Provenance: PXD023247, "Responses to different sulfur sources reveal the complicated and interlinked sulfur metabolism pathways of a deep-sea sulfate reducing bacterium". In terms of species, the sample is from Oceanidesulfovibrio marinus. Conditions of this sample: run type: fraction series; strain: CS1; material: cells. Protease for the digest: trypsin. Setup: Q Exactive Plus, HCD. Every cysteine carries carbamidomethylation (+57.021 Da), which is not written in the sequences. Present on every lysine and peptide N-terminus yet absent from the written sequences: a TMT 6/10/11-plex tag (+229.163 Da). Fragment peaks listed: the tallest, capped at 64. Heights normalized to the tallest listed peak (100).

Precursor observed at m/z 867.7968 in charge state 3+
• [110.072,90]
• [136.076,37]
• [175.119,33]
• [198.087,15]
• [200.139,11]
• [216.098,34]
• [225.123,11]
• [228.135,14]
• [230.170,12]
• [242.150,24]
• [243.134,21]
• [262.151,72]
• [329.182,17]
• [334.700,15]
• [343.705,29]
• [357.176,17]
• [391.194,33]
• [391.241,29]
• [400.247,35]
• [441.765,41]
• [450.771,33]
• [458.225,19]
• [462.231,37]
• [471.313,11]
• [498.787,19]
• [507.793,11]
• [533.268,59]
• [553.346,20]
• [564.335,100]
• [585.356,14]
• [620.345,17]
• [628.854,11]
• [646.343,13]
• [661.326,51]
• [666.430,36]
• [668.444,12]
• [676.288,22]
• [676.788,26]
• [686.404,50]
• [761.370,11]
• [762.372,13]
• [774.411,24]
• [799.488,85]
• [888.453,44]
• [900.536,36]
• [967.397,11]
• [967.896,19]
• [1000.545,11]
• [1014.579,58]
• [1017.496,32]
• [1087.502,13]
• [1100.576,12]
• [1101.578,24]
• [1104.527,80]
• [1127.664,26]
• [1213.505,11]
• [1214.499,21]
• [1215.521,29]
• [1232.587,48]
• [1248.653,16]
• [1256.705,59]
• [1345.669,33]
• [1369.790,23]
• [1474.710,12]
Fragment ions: 175.119 (y1 +R); 262.151 (y2 +S); 391.194 (y3 +E); 462.231 (y4 +A); 533.268 (y5 +A); 661.326 (y6 +Q); 774.411 (y7 +L); 888.453 (y8 +N); 1017.496 (y9 +E); 1104.527 (y10 +S); 1232.587 (y11 +Q); 1345.669 (y12 +I); 1474.710 (y13 +E); 471.313 (b2 +LQ); 585.356 (b3 +N); 686.404 (b4 +T); 799.488 (b5 +I); 900.536 (b6 +T); 1014.579 (b7 +N); 1127.664 (b8 +L); 1256.705 (b9 +E); 1369.790 (b10 +I); 1087.502 (y10-NH3); 198.087 (internal-NT-H2O); 200.139 (internal-NL-CO); 216.098 (internal-NT); 225.123 (internal-LE-H2O); 228.135 (internal-NL); 242.150 (internal-IQ); 243.134 (internal-LE); 329.182 (internal-NTI); 357.176 (internal-NLE); 458.225 (internal-TNLE); 230.170 (tag ion)
Sequence: LQNTITNLEIQSENLQAAESR (secure, 99%)
Mods: only the fixed ones | Molecular formula: C106[13C]4H186N31[15N]O40 | Calculated mass: 2600.3609 Da | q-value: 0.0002 | Measured neutral mass: 2600.369 Da | Residues whose order the peaks leave open: L1-Q2
Likely also present: AVMDDCYEHFTSMDLPAPLR (3+, m/z 866.41): 553.346 (y5); 646.343 (b4); 666.430 (y6); 761.370 (b5); 1100.576 (y10); 1213.505 (b8)